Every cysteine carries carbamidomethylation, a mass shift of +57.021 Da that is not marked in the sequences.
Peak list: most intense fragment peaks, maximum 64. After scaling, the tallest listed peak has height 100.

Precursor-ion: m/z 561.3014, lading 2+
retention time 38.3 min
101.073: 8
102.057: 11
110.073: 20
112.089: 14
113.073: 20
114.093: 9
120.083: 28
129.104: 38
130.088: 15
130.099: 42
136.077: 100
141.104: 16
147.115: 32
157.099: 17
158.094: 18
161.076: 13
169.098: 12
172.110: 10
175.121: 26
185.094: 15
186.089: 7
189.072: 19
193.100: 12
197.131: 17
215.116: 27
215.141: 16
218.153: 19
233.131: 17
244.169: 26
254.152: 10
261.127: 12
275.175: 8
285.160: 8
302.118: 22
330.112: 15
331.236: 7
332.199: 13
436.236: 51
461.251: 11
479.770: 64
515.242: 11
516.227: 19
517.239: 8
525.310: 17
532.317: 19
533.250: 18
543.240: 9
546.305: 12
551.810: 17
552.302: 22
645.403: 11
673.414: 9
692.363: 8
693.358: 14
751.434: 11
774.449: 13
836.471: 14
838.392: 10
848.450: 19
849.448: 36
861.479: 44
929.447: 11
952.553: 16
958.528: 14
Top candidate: YPSEISIGQK
Match probability: 0.99
Next best: none close
Modified residues: none; Formula: C50H80N12O17; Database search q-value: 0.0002; Residues the ladder does not order: S6-I7
Annotated peaks: immonium Y = 136.08, y9^2+ = 479.77, y8 = 861.48, y1-H2O = 129.10, y1 = 147.12, p-H2O^2+ = 552.30, y5 = 532.32, a2 = 233.13, y1-NH3 = 130.09, y9 = 958.53, y3 = 332.20, y7 = 774.45, b2 = 261.13, y6 = 645.40, immonium E = 102.06, immonium Q = 101.07, y2 = 275.18

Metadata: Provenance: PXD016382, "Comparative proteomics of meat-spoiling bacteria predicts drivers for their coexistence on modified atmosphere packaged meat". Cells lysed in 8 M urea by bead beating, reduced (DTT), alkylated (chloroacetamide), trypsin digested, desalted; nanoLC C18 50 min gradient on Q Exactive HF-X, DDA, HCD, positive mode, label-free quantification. Recorded for this sample: material: bacterial cells; medium: meat simulation medium; time: exponential growth phase. The protease used was trypsin. Instrument = Q Exactive HF-X; fragmentation = HCD.